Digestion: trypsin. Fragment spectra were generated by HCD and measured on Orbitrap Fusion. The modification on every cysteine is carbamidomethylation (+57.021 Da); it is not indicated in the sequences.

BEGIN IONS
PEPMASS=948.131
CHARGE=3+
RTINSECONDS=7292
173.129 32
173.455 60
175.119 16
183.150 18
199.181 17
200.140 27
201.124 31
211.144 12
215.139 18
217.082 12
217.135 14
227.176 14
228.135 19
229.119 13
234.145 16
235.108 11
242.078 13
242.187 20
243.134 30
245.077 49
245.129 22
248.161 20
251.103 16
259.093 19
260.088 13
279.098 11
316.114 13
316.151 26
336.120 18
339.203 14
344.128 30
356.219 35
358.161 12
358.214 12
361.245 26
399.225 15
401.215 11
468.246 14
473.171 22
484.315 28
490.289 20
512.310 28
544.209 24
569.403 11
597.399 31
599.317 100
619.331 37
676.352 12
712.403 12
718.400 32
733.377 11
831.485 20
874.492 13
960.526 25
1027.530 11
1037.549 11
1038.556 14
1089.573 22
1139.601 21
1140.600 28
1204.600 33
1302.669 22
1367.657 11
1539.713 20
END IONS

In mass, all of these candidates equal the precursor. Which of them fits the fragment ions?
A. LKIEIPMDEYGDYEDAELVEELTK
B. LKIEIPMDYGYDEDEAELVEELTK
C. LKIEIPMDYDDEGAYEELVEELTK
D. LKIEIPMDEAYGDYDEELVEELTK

LKIEIPMDEAYGDYDEELVEELTK, labeled D.

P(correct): 0.90
Identified fragments: b4-NH3++ at 234.15, b2 at 242.19, y2 at 248.16, int(DEA) at 316.11, int(YGD) at 336.12, int(PMD) at 344.13, int(IEI) at 356.22, int(VEE) at 358.16, y3 at 361.25, int(PMDE) at 473.17, b4 at 484.32, y4 at 490.29, int(PMDEA) at 544.21, a5 at 569.40, b5 at 597.40, y5 at 619.33, y6 at 718.40, y7 at 831.49, y8 at 960.53, y9 at 1089.57, b10 at 1140.60, y10 at 1204.60, y11 at 1367.66, y13 at 1539.71